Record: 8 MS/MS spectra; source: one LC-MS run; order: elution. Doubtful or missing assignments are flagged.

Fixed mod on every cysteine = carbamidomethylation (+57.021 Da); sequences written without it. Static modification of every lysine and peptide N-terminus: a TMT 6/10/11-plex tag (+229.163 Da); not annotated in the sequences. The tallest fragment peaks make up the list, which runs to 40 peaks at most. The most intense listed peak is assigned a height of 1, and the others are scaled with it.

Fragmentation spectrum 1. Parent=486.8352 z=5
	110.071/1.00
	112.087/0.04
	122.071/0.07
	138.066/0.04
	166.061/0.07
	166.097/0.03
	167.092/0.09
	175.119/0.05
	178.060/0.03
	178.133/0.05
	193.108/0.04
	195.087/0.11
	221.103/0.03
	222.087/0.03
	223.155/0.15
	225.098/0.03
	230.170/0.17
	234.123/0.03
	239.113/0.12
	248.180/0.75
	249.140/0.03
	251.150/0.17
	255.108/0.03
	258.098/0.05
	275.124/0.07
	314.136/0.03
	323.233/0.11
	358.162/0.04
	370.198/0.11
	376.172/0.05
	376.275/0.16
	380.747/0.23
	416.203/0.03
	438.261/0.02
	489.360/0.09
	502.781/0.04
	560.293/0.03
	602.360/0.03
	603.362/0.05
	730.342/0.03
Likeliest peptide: T[Phospho]HHLHSSSDDEDDRLK
Assignment confidence: 0.20
Lower-ranked matches: THHLHS[Phospho]SSDDEDDRLK [0.20]; THHLHSSS[Phospho]DDEDDRLK [0.20]; THHLHSS[Phospho]SDDEDDRLK [0.20]; none of these [0.20]
Assigned peaks under the best match:
imm. H	110.07
imm. R-NH3	112.09
intact tag	230.17
y3++	323.23
y1+	376.28
y4++	380.75
y5++	438.26
y2+	489.36
y6++	502.78
y7++	560.29

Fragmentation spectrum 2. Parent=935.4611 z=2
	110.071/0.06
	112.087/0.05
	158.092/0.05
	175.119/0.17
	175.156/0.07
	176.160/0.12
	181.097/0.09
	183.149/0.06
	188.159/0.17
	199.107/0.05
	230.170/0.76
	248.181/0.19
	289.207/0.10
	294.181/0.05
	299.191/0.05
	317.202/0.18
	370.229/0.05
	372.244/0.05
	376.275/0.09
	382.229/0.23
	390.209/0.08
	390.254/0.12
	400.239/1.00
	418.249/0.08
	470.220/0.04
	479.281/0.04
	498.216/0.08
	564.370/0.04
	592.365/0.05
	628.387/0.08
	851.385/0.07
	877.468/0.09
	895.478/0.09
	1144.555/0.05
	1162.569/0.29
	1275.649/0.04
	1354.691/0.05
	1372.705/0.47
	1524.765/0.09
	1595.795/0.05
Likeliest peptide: ST[Phospho]PLPTISSSAENTR
Assignment confidence: 0.95
Lower-ranked matches: nothing close
Calculated monoisotopic mass: 1868.9084 Da | Share of listed intensity explained: 65% | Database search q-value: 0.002
Assigned peaks:
imm. R-NH3	112.09
y1-NH3+	158.09
y1+	175.12
internal PT-H2O	181.10
internal PT	199.11
intact tag	230.17
a1+	289.21
b1+	317.20
y3+	390.21
b2-H3PO4+	400.24
a2+	470.22
b2+	498.22
y8+	851.39
y11-H2O+	1144.56
y11+	1162.57
y12+	1275.65
y13-H2O+	1354.69
y13+	1372.71

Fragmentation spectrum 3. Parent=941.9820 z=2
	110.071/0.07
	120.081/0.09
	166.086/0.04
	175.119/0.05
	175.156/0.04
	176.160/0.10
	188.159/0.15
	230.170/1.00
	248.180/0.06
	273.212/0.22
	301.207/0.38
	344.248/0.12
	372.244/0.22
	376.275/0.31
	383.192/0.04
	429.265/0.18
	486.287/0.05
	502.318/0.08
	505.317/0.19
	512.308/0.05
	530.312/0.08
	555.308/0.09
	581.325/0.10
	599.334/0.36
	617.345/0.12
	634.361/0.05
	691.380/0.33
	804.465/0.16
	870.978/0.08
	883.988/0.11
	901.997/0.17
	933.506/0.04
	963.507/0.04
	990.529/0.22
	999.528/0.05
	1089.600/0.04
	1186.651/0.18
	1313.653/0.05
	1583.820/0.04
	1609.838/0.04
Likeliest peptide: AAGTS[Phospho]PVGEIGEEK
Assignment confidence: 0.98
Lower-ranked matches: nothing close
Calculated monoisotopic mass: 1881.9491 Da | Share of listed intensity explained: 73%
Assigned peaks:
intact tag	230.17
a1+	273.21
b1+	301.21
a2+	344.25
b2+	372.24
y1+	376.28
internal PVGE	383.19
b3+	429.27
a4+	502.32
y2+	505.32
b4+	530.31
b5-H3PO4+	599.33
y3+	634.36
y4+	691.38
y5+	804.47
y6+	933.51
y7+	990.53
y8+	1089.60
y9+	1186.65

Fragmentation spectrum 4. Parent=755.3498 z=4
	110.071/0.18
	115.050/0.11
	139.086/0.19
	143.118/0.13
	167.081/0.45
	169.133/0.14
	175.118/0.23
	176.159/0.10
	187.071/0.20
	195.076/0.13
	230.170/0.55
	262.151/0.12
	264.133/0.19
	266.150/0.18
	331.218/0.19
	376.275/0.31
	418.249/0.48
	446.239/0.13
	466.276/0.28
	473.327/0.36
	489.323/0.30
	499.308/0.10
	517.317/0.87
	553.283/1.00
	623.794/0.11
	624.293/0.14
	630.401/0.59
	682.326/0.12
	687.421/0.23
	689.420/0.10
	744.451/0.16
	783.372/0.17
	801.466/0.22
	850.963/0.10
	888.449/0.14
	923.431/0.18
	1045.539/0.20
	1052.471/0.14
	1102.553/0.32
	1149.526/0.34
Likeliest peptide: TSVLGGGEDGIEPVS[Phospho]PPEGM[Oxidation]TEPGHSR at M+1
Assignment confidence: 0.95
Lower-ranked matches: nothing close
Calculated monoisotopic mass: 3016.3688 Da | Share of listed intensity explained: 69% | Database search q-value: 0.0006
Assigned peaks:
imm. H	110.07
internal GG	115.05
y1+	175.12
internal GE	187.07
intact tag	230.17
y2+	262.15
b1+	331.22
b2+	418.25
a3+	489.32
b3-H2O+	499.31
b3+	517.32
y5+	553.28
b4+	630.40
y6+	682.33
b5+	687.42
b6+	744.45
y7+	783.37
b7+	801.47
y9-CH4SO+	923.43
b9+	1045.54
y10-CH4SO+	1052.47
b10+	1102.55
y11-CH4SO+	1149.53

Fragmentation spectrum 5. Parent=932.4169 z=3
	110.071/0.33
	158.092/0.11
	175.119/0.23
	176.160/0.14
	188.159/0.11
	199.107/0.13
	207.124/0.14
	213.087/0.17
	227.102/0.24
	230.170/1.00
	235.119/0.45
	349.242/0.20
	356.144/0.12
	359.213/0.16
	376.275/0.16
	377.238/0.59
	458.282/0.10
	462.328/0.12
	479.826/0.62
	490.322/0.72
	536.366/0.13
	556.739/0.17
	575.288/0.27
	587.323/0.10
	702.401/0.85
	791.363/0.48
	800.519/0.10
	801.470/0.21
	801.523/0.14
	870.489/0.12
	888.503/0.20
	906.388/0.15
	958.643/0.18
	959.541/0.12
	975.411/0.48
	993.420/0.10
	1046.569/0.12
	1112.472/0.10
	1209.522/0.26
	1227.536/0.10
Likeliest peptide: FLPDVSASSPEEPHS[Phospho]DSEGAGSGAR
Assignment confidence: 0.90
Lower-ranked matches: FLPDVSASS[Phospho]PEEPHSDSEGAGSGAR [0.10]
Calculated monoisotopic mass: 2794.2286 Da | Share of listed intensity explained: 79%
Assigned peaks under the best match:
imm. H	110.07
y1-NH3+	158.09
y1+	175.12
internal PE-CO	199.11
internal PH-CO	207.12
internal PD	213.09
internal PE	227.10
intact tag	230.17
internal PH	235.12
a1+	349.24
internal PEE	356.14
b1+	377.24
a2+	462.33
b2+	490.32
y12-H3PO4++	556.74
y7+	575.29
b4+	702.40
y9+	791.36
b5+	801.47
b6-H2O+	870.49
b6+	888.50
y10+	906.39
b7+	959.54
y11-H3PO4+	975.41
b8+	1046.57
y12-H3PO4+	1112.47
y13-H3PO4+	1209.52

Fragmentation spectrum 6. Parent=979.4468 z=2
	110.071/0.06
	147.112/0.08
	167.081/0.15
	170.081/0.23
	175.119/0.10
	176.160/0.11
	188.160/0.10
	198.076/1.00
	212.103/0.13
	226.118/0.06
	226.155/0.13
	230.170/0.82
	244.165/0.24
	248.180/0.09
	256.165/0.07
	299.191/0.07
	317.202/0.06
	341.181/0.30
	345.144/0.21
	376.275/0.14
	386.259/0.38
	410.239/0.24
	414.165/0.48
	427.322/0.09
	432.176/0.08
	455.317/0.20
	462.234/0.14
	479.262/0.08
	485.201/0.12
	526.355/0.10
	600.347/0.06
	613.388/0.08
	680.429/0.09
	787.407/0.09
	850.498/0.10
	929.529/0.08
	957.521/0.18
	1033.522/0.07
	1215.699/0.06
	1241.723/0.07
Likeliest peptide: no peptide assigned

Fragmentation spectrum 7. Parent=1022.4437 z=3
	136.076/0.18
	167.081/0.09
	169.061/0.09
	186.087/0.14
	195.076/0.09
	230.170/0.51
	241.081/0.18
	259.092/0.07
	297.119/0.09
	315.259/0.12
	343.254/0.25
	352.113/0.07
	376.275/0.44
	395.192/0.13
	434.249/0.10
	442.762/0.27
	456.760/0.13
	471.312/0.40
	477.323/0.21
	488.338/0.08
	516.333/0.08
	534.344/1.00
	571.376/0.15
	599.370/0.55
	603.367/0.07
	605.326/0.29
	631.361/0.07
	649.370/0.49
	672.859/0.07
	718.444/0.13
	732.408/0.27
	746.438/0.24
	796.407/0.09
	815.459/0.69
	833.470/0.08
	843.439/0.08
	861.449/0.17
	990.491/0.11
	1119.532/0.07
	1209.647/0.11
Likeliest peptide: LQQFSPLS[Phospho]DY[Phospho]EGQEEEM[Oxidation]N[Deamidated]GTK
Assignment confidence: 0.90
Lower-ranked matches: nothing close
Calculated monoisotopic mass: 3064.3067 Da | Share of listed intensity explained: 79%
Assigned peaks:
imm. Y	136.08
internal GQ	186.09
intact tag	230.17
internal EE-H2O	241.08
internal EE	259.09
a1+	315.26
b1+	343.25
y1+	376.28
b2+	471.31
y2+	477.32
y3-H2O+	516.33
y3+	534.34
a3+	571.38
b3+	599.37
y4-H2O+	631.36
y4+	649.37
a4+	718.44
y5-CH4SO+	732.41
b4+	746.44
y5+	796.41
b5-H2O+	815.46
b5+	833.47
y6-CH4SO+	861.45
y7-CH4SO+	990.49
y8-CH4SO+	1119.53

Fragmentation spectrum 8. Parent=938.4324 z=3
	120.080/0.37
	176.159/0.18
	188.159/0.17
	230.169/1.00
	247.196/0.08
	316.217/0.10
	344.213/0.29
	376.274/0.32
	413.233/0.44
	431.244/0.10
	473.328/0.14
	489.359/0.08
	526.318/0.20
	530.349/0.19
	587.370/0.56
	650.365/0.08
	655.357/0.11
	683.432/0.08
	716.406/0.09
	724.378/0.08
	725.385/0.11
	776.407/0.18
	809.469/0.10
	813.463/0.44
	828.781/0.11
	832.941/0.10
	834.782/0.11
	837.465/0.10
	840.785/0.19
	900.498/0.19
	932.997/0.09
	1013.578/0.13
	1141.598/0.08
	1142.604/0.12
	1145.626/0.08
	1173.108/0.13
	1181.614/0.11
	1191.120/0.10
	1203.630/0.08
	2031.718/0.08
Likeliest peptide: NS[Phospho]LES[Phospho]ISS[Phospho]IDRELSPEGPGK
Assignment confidence: 0.40
Lower-ranked matches: NS[Phospho]LES[Phospho]IS[Phospho]SIDRELSPEGPGK [0.35]; NS[Phospho]LESIS[Phospho]S[Phospho]IDRELSPEGPGK [0.15]
Assigned peaks under the best match:
intact tag	230.17
a1+	316.22
b1+	344.21
y1+	376.27
b2-H3PO4+	413.23
b3-H3PO4+	526.32
y3+	530.35
y4+	587.37
b4-H3PO4+	655.36
y5+	716.41
y6+	813.46
y7+	900.50
y8+	1013.58
y9+	1142.60

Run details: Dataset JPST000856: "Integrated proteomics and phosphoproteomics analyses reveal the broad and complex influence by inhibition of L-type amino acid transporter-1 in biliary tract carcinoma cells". Organism of origin: Homo sapiens. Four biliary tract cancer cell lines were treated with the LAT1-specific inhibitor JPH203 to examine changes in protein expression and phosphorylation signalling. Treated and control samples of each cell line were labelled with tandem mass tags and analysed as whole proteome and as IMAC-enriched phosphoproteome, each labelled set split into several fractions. Recorded for this sample: strain: KKU-100; material: biliary tract cancer cells; extract: IMAC phosphopeptide enrichment. Digestion: trypsin. Instrument used: Q Exactive.